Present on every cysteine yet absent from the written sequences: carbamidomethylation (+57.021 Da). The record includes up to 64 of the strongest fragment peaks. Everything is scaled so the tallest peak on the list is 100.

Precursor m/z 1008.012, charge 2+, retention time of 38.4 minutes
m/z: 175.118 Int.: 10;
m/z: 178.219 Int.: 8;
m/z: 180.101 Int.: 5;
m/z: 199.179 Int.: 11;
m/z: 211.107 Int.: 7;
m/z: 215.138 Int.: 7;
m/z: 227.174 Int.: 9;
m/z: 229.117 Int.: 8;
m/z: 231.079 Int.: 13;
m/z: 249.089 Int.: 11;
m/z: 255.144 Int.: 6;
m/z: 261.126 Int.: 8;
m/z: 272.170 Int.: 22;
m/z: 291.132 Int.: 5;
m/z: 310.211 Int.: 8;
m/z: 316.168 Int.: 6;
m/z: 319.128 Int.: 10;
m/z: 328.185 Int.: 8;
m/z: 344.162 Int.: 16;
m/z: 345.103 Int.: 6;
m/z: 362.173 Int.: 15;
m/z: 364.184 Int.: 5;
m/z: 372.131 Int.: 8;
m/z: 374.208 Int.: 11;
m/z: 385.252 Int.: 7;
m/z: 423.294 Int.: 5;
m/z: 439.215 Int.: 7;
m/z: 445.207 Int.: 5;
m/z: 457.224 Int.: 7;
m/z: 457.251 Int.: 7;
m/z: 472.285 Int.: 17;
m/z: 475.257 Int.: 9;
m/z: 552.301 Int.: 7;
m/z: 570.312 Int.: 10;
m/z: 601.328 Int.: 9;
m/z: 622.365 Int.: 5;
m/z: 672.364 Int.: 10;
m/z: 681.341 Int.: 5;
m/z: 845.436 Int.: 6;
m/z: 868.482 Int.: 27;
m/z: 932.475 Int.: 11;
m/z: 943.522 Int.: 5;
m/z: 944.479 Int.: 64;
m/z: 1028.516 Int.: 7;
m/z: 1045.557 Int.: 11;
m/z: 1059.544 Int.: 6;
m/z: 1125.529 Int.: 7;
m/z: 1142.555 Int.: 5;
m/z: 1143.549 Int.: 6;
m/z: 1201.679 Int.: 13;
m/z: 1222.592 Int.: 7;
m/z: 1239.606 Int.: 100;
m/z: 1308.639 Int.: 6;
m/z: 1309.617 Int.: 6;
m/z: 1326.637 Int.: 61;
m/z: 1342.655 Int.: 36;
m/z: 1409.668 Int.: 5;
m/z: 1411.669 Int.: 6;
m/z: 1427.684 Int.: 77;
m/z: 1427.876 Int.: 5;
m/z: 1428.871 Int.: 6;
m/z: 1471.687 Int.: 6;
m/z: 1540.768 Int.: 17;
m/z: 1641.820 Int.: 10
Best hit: ILM[Oxidation]TLTSPNCPVAESLPR (prob. 99%)
Modified residues: oxidation on M3 | Bond coverage: 15 of 17 | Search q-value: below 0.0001 | Protein match: MIP18 family-like domain-containing protein (Fjoh_1175, A5FKR6) | Residues: 49-66 | Precursor neutral mass: 2014.009 Da | Order not fixed by the main ion series: P11-V12
Interpreted peaks: 175.118 y1+ | 272.170 y2+ | 385.252 y3+ | 472.285 y4+ | 601.328 y5+ | 672.364 y6+ | 868.482 y8+ | 1028.516 y9+ | 1142.555 y10+ | 1239.606 y11+ | 1326.637 y12+ | 1427.684 y13+ | 1540.768 y14+ | 1641.820 y15+ | 227.174 b2+ | 374.208 b3+ | 475.257 b4+ | 255.144 y2-NH3+ | 1125.529 y10-NH3+ | 1222.592 y11-NH3+ | 1308.639 y12-H2O+ | 1309.617 y12-NH3+ | 1409.668 y13-H2O+ | 310.211 b3-CH4SO+ | 199.179 a2+ | 215.138 internal TL | 231.079 internal M[Oxidation]T-H2O | 249.089 internal M[Oxidation]T | 261.126 internal LM[Oxidation] | 344.162 internal LM[Oxidation]T-H2O | 362.173 internal LM[Oxidation]T | 372.131 internal PNC | 1143.549 y10+ iso1

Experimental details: The biological source of the sample is Flavobacterium johnsoniae UW101. Experimental condition: strain: UW101; material: soluble fraction; extract: SDS-PAGE gel bands, trypsin digest. enzyme=trypsin. What were the spectra measured on? Orbitrap Fusion Lumos.